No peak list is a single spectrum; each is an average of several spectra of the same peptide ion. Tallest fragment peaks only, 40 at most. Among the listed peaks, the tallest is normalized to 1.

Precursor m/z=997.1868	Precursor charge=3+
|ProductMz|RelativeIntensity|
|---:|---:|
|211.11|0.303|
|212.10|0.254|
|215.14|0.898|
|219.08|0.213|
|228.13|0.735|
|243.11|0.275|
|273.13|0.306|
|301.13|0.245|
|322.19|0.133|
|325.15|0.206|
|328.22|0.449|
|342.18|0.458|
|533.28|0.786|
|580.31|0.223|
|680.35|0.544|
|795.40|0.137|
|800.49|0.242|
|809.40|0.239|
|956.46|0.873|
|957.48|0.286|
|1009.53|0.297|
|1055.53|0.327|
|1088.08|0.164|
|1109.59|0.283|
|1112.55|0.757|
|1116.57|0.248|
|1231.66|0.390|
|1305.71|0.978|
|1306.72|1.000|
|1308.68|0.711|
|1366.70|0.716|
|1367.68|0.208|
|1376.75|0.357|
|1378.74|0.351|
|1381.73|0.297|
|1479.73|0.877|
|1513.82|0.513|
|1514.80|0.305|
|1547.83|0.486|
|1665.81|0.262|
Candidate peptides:
1. VQNWTDALF[+0.9840]SLTVHAPVLPFTAGQFTK | 90%
PTMs: deamidation on F9; Monoisotopic mass: 2988.5385 Da; Explained intensity: 36%; Bond coverage: 9 of 26; Organism: Escherichia coli
Marked peaks:
- b2-NH3, 211.11
- b2, 228.13
- b3-NH3, 325.15
- b3, 342.18
- y5, 580.31
- y20++, 1088.08
- y10, 1109.59
- y23++, 1231.66
- y12, 1305.71
- y12 13C, 1306.72
- y13, 1376.75
- y25++, 1381.73
- y14, 1513.82
- y14 13C, 1514.80

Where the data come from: Sampled organism(s): Escherichia coli. Peptide fragmentation: HCD.